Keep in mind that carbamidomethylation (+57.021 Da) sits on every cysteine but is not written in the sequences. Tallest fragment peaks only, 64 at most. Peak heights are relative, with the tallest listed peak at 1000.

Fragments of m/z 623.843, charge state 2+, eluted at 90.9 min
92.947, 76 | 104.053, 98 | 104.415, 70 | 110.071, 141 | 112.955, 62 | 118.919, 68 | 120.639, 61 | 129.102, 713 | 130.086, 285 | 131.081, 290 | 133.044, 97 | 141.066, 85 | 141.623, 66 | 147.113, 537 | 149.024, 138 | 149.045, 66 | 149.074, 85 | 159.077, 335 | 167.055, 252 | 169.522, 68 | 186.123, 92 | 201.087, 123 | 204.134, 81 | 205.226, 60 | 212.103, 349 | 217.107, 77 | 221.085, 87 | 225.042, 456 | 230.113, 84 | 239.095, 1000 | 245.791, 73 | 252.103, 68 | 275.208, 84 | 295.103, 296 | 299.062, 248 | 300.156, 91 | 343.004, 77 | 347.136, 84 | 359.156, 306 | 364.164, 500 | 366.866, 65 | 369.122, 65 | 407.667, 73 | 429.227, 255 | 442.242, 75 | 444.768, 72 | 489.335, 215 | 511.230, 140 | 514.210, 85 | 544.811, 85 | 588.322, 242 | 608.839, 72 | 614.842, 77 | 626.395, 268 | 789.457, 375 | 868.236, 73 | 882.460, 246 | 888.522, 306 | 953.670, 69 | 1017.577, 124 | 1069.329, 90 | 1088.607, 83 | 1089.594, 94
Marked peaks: {"y1-H2O": 129.102, "y1": 147.113, "y6": 789.457, "b3-H2O": 212.103, "b2": 159.077, "b4": 359.156, "y7": 888.522, "a2": 131.081, "y1-NH3": 130.086, "y5": 626.395, "y10 2+": 588.322, "y4": 489.335, "H immonium": 110.071, "y8": 1017.577, "int. AEV": 300.156, "y9 2+": 544.811, "b2-H2O": 141.066, "b3": 230.113, "y2": 275.208, "y9": 1088.607, "prec-H2O 2+": 614.842, "y7 2+": 444.768}
Peptide call: ASAEVYHTLKK
Estimated probability: 0.99
Mods: none | Chemical formula: C56H91N15O17 | Monoisotopic mass: 1245.6717 Da | Matched intensity: 46% | Backbone bonds with an ion: 9 of 10 | Protein: Enolase (eno, P48285) | Residues: 181-191 | Organism: Helicobacter pylori

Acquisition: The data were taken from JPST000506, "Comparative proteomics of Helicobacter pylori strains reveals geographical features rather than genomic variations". The sample: organism: Helicobacter pylori. Enzymatic digestion was performed using trypsin.